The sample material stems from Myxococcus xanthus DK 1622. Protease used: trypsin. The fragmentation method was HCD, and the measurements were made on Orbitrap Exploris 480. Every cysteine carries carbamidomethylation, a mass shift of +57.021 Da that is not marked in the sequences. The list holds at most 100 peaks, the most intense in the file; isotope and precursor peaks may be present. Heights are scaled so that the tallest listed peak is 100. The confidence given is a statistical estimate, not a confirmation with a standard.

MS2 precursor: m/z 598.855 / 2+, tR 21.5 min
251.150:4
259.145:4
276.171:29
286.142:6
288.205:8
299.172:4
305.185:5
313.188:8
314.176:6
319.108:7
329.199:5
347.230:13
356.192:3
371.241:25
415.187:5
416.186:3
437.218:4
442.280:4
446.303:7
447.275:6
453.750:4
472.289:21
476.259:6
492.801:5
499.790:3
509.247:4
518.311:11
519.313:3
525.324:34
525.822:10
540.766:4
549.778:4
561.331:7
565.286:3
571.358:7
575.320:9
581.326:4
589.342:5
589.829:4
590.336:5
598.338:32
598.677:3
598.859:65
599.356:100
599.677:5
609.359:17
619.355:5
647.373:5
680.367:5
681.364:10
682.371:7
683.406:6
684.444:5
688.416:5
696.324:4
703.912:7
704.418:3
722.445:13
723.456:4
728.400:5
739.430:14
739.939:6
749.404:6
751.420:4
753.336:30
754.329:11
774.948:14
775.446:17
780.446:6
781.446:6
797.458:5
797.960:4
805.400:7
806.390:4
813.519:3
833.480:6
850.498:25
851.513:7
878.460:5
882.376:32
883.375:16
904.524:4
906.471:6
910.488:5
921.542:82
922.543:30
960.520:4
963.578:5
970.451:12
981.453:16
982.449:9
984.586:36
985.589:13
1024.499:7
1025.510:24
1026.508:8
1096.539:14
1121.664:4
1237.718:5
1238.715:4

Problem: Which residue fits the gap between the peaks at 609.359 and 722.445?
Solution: Taking the difference yields 113.086, in agreement with leucine or isoleucine (L/I), residue mass 113.084.

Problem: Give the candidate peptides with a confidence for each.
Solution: FKAQIYVLSK (0.99)

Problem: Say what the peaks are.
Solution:
921.542  y8
598.859  p^2
525.324  y9^2
922.543  y8 13C
276.171  b2
850.498  b7
609.359  y5
347.230  y3
722.445  y6
525.822  y9^2 13C
313.188  int. AQI
446.303  y4
833.480  y7-NH3
305.185  y5^2
963.578  b8
590.336  p-NH3^2
329.199  b3-H2O
904.524  y8-NH3
751.420  b6
259.145  b2-NH3

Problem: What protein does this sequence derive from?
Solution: Elongation factor Tu 2 (tuf2, Q1D776), residues 307 to 316 (other genes whose proteins hold it: 1).